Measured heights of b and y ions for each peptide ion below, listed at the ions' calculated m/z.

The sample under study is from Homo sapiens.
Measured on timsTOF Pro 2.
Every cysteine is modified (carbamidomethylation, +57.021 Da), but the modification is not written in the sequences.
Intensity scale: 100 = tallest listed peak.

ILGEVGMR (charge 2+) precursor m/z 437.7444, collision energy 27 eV
(227.175,8.7%) <b2>
(363.181,18.2%) <y3>
(413.239,2.2%) <b4>
(462.249,21.5%) <y4>
(569.329,5.7%) <b6>
(591.292,9.5%) <y5>
(648.313,100.0%) <y6>
(700.370,7.1%) <b7>
(761.397,20.0%) <y7>

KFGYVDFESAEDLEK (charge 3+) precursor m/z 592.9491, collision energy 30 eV
(276.155,46.1%) <y2>
(276.171,19.7%) <b2>
(352.677,41.9%) <y6²⁺>
(389.239,35.0%) <y3>
(429.213,56.4%) <b7²⁺>
(493.735,65.8%) <b8²⁺>
(496.255,36.7%) <b4>
(504.266,47.9%) <y4>
(595.324,24.8%) <b5>
(633.309,59.0%) <y5>
(704.346,41.0%) <y6>
(710.351,100.0%) <b6>
(791.378,39.3%) <y7>
(857.419,22.2%) <b7>
(920.421,39.3%) <y8>
(986.462,17.9%) <b8>
(1144.531,21.4%) <b10>
(1182.516,9.4%) <y10>
(1388.600,31.6%) <b12>

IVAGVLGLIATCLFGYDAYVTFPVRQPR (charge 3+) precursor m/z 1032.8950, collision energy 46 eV
(284.197,50.9%) <b3>
(341.218,34.5%) <b4>
(440.287,41.4%) <b5>
(500.788,54.3%) <y8²⁺>
(550.322,8.6%) <y9²⁺>
(553.371,40.5%) <b6>
(610.392,26.7%) <b7>
(723.476,40.5%) <b8>
(836.560,54.3%) <b9>
(908.462,43.1%) <y15²⁺>
(965.005,38.8%) <y16²⁺>
(1045.020,57.8%) <y17²⁺>
(1095.544,46.6%) <y18²⁺>
(1131.062,98.3%) <y19²⁺>
(1187.604,67.2%) <y20²⁺>
(1244.146,39.6%) <y21²⁺>
(1272.657,100.0%) <y22²⁺>
(1329.199,34.5%) <y23²⁺>
(1407.244,19.8%) <y25²⁺>
(1442.763,35.4%) <y26²⁺>

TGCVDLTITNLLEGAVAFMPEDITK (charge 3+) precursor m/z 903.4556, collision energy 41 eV
(319.107,44.9%) <b3>
(418.175,26.6%) <b4>
(526.260,22.9%) <y9²⁺>
(533.202,100.0%) <b5>
(702.367,35.8%) <y6>
(833.407,26.6%) <y7>
(980.476,35.8%) <y8>
(1051.513,33.9%) <y9>
(1150.581,18.3%) <y10>
(1188.593,34.9%) <b11>

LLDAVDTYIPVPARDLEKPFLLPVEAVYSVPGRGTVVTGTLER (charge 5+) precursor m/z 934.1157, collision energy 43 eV
(288.161,28.2%) <y5²⁺>
(342.202,70.6%) <b3>
(413.239,55.3%) <b4>
(512.308,24.7%) <b5>
(627.335,15.3%) <b6>
(671.875,11.8%) <y13²⁺>
(676.362,62.4%) <y6>
(728.383,11.8%) <b7>
(764.926,61.2%) <y15²⁺>
(846.457,28.2%) <y16²⁺>
(895.992,16.5%) <y17²⁺>
(996.031,51.8%) <y19²⁺>
(1032.568,11.8%) <y10>
(1045.566,30.6%) <y20²⁺>
(1094.092,100.0%) <y21²⁺>
(1150.634,64.7%) <y22²⁺>
(1188.670,12.9%) <y11>
(1240.694,49.4%) <b22²⁺>
(1329.237,11.8%) <y25²⁺>
(1569.860,14.1%) <b28²⁺>